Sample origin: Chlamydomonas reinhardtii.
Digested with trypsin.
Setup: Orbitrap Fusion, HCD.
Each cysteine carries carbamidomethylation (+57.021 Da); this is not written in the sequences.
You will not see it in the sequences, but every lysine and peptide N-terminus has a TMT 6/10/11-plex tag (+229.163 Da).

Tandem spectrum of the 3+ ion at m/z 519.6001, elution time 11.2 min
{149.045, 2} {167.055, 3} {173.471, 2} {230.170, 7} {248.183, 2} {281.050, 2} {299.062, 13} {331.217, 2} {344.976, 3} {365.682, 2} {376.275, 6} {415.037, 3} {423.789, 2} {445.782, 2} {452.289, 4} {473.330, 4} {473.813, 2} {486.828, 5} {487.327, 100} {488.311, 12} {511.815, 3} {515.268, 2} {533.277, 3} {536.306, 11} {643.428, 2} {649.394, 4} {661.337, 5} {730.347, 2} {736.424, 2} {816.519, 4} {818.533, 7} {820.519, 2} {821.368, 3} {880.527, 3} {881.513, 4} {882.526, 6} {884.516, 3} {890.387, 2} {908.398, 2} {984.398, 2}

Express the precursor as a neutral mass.
Neutral mass: 1555.778 Da; formula: (m/z − 1.00728) × 3.

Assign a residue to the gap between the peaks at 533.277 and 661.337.
For a gap of 128.060, the match is glutamine (Q), with residue mass 128.059.

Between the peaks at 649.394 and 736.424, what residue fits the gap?
The residue matching the gap of 87.030 is serine (S), residue mass 87.032.

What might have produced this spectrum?
#1 DSTQCSLCK: firm

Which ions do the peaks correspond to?
230.17	whole tag
376.28	y1
515.27	b3-H2O
533.28	b3
536.31	y2
649.39	y3
661.34	b4
736.42	y4
821.37	b5
890.39	b6-H2O
908.40	b6

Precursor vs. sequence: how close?
Taking 519.5986 as the calculated m/z, the error equals +2.9 ppm.